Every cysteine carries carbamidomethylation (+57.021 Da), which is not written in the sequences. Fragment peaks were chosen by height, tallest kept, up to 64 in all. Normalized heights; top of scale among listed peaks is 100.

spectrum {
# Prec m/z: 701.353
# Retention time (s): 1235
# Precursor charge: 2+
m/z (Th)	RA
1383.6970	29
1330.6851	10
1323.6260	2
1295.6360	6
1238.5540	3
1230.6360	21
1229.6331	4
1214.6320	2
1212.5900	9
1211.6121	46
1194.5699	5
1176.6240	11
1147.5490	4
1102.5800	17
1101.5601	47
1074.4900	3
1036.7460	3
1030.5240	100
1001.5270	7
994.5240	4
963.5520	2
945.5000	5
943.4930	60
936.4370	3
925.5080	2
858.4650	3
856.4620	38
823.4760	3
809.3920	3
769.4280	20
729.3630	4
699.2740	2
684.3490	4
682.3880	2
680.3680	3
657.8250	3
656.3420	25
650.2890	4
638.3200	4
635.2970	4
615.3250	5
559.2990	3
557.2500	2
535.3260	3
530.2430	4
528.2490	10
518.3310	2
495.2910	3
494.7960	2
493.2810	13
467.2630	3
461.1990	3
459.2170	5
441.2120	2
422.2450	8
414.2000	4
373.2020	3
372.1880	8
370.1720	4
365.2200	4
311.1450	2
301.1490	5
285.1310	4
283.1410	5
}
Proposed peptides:
  ATQASSSIYAGAFK (0.99)
Modifications: none | Formula: C62H96N16O21 | Monoisotopic mass: 1400.6936 Da | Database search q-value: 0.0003 | Measured neutral mass: 1400.691 Da
Annotation: y3 (365.22) | y4 (422.25) | y5 (493.28) | y6 (656.34) | y7 (769.43) | y8 (856.46) | y9 (943.49) | y10 (1030.52) | y11 (1101.56) | y12 (1229.63) | y13 (1330.69) | b3 (301.15) | b4 (372.19) | b5 (459.22) | y12-H2O (1211.61) | y12-NH3 (1212.59) | b3-H2O (283.14) | b5-H2O (441.21) | b6-H2O (528.25) | b13-NH3 (1238.55)

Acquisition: Organism: Phytophthora nicotianae. The protease here was trypsin. Run on timsTOF Pro.